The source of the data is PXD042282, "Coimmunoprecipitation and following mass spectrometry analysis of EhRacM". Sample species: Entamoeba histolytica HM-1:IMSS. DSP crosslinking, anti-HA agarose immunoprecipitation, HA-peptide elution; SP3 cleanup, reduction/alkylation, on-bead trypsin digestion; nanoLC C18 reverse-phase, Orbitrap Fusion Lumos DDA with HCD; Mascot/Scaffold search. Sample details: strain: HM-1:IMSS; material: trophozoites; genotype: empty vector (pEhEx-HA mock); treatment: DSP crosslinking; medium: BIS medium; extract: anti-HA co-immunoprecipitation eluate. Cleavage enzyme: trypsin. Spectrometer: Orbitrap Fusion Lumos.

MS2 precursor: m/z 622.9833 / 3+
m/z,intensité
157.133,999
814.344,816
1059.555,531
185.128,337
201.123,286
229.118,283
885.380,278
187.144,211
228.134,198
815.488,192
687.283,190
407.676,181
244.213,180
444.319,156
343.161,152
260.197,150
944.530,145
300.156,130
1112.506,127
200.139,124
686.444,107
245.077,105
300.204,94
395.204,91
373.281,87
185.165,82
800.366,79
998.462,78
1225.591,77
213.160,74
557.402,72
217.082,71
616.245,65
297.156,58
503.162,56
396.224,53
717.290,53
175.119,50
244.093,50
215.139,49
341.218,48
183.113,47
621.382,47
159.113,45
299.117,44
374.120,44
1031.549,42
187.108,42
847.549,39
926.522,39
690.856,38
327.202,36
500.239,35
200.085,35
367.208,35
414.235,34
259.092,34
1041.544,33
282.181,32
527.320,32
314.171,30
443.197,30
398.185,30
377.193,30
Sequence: VENLSVLNLAPGC(+57.02)HMGR - 99%
PTMs: carbamidomethylation on C13 | Formula: C78H131N25O24S2 | Mass error: +2.2 ppm | Cleavages seen: 10 of 16 | Measured neutral mass: 1865.928 Da | Order not shown by the fragments: V1-E2, L4-V6, G12-C13, H14-G16
Assignments: {"175.119": "y1", "201.123": "a2", "229.118": "b2", "282.181": "LAP internal", "327.202": "VLN internal", "341.218": "LNL internal", "343.161": "b3", "396.224": "NLAP internal", "407.676": "y7++", "414.235": "NLSV internal", "443.197": "y8++", "500.239": "y4", "717.290": "y6", "814.344": "y7", "885.380": "y8", "998.462": "y9", "1112.506": "y10", "1225.591": "y11"}
Probable second peptide in the scan: ALDEEEIAILK (2+, m/z 622.34): b2 185.128, y2 260.197, b3 300.156, y3 373.281, y4 444.319, y5 557.402, y6 686.444, b6 687.283, b7 800.366, y7 815.488, y8 944.530, y9 1059.555